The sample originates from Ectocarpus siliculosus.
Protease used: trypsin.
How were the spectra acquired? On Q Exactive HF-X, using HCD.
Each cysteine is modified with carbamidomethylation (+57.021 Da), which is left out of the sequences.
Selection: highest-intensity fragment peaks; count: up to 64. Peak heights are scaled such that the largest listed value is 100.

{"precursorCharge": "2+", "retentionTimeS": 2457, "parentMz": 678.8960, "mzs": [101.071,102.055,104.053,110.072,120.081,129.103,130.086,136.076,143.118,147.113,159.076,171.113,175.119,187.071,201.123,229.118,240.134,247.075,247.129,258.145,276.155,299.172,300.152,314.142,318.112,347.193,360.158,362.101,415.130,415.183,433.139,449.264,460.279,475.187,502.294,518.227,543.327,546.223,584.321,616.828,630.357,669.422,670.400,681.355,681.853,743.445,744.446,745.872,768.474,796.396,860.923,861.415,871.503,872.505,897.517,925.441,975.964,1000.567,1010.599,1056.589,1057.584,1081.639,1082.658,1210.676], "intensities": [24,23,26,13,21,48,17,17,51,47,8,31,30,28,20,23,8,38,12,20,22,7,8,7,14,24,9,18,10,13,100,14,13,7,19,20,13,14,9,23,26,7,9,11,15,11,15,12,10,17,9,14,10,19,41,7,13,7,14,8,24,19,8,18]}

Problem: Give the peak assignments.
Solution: 129.103: y1-H2O | 147.113: y1 | 897.517: b8 | 347.193: y3 | 101.071: Imm-Q | 102.055: Imm-E | 276.155: y2 | 258.145: y2-H2O | 872.505: y8 | 1081.639: b10 | 1210.676: b11 | 130.086: y1-NH3 | 449.264: b8++ | 1010.599: b9 | 460.279: y4 | 768.474: b7 | 1000.567: y9

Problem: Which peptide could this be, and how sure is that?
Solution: VRTQLAVEIAEK
Est. probability: 99%
Probable co-eluting peptide: GLQGQQISPTAVR (2+), giving 171.113: b2 | 175.119: y1 | 299.172: b3 | 543.327: y5 | 630.357: y6 | 743.445: y7 | 871.503: y8